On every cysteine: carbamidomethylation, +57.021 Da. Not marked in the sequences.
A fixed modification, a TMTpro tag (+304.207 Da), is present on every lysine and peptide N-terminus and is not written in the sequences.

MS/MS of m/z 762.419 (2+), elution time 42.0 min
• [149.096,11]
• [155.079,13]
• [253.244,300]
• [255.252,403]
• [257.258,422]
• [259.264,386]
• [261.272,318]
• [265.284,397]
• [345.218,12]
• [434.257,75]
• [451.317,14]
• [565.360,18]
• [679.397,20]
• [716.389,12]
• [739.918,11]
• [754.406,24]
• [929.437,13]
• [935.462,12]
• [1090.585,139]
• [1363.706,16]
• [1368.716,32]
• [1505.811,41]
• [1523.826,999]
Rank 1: EPGQENNK
ID confidence: 0.90
Chemical formula: C52[13C]14H108N14[15N]4O22 | Monoisotopic mass: 1522.8237 Da | Cleavages seen: 5 of 7 | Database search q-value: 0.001 | Measured neutral mass: 1522.823 Da
Fragment assignments: 434.257 [b1], 451.317 [y1], 565.360 [y2], 679.397 [y3], 716.389 [b4], 1090.585 [y7], 1523.826 [precursor]

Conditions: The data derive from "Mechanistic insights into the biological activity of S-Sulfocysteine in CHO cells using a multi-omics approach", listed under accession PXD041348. In terms of species, the sample is from Cricetulus griseus. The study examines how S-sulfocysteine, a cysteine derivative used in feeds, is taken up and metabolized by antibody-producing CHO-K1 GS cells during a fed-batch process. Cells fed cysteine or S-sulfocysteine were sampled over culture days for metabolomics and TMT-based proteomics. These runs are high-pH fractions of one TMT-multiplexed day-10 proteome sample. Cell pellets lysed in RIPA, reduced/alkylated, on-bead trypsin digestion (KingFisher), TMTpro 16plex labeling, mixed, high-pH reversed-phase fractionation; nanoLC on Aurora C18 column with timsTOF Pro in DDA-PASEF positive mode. Proteolytic enzyme: trypsin. Mass spectrometer used: timsTOF Pro.